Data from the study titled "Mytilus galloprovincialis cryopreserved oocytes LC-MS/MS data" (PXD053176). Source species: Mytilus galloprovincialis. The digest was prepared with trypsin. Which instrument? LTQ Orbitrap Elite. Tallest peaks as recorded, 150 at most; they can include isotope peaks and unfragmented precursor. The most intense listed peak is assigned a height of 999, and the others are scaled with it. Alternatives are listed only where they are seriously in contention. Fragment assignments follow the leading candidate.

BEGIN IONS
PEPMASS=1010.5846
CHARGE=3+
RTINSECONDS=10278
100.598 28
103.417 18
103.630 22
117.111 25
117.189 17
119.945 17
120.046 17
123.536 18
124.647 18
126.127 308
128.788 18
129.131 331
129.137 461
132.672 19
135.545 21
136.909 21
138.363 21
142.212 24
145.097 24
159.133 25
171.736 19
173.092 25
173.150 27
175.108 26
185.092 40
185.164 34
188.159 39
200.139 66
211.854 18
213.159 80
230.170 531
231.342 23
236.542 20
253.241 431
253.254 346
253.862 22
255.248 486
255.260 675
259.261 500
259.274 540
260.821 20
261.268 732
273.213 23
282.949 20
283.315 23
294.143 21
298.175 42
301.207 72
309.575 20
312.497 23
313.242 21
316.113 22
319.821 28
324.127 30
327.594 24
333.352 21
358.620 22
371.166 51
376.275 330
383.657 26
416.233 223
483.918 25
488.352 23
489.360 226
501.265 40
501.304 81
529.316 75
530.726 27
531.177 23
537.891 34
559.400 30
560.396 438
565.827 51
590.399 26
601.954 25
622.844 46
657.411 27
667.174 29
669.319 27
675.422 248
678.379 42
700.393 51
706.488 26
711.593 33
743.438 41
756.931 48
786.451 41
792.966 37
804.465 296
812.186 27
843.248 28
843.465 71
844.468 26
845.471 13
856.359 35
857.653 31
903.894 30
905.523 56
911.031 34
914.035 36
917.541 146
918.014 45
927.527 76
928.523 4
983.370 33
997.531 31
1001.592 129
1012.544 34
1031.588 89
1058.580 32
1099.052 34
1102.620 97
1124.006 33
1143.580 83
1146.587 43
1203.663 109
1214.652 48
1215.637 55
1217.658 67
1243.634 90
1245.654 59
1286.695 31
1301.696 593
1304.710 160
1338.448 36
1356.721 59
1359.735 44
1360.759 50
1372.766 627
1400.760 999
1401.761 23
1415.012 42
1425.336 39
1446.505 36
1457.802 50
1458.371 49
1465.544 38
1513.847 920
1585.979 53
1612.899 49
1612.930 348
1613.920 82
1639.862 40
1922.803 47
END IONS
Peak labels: 126.13 is tag reporter | 129.13 is tag reporter | 129.14 is tag reporter | 145.10 is TA-CO internal | 173.09 is TA internal | 185.16 is VL-CO internal | 213.16 is VL internal | 230.17 is intact tag | 273.21 is a1 | 301.21 is b1 | 316.11 is EDA internal | 376.28 is y1 | 416.23 is b2 | 489.36 is y2 | 501.30 is b5++ | 529.32 is b3 | 560.40 is y3 | 565.83 is b6++ | 622.84 is b7++ | 657.41 is y4-H2O | 675.42 is y4 | 700.39 is y11-H2O++ | 786.45 is y5-H2O | 804.47 is y5 | 905.52 is b13-NH3++ | 914.04 is b13++ | 917.54 is y6 | 1001.59 is b5 | 1031.59 is y7 | 1102.62 is y8 | 1203.66 is y9 | 1286.70 is y10-H2O | 1301.70 is b8 | 1304.71 is y10 | 1400.76 is b9 | 1401.76 is b9 13C | 1513.85 is b10 | 1612.93 is b11 | 1613.92 is b11 13C
Candidates:
1. [TMT6plex]-ADIK[TMT6plex]DENGVLVLTTANIEDALK[TMT6plex], probability 0.99
Chemical formula: C125[13C]12H232N29[15N]3O43 | Error: +1.8 ppm | Bonds covered: 20 of 21 | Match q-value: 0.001 | Precursor neutral mass: 3028.732 Da | Termini: one end was not made by the enzyme